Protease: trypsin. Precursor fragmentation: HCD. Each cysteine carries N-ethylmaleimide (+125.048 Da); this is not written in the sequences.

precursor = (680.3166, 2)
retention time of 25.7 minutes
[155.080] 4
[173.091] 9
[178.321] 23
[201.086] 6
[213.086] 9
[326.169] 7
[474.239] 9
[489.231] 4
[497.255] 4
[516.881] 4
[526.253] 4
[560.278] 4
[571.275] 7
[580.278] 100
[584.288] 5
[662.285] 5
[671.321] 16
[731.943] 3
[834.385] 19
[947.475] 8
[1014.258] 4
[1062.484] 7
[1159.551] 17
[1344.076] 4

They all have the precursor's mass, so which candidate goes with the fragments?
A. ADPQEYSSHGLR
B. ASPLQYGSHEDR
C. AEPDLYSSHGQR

Chosen: C (AEPDLYSSHGQR).

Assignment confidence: 0.99
Labelled peaks:
173.091  a2
201.086  b2
213.086  internal PD
326.169  internal PDL
474.239  y8^2
489.231  internal PDLY
497.255  y4
526.253  b5
571.275  y10-H2O^2
580.278  y10^2
584.288  y5
671.321  y6
834.385  y7
947.475  y8
1062.484  y9
1159.551  y10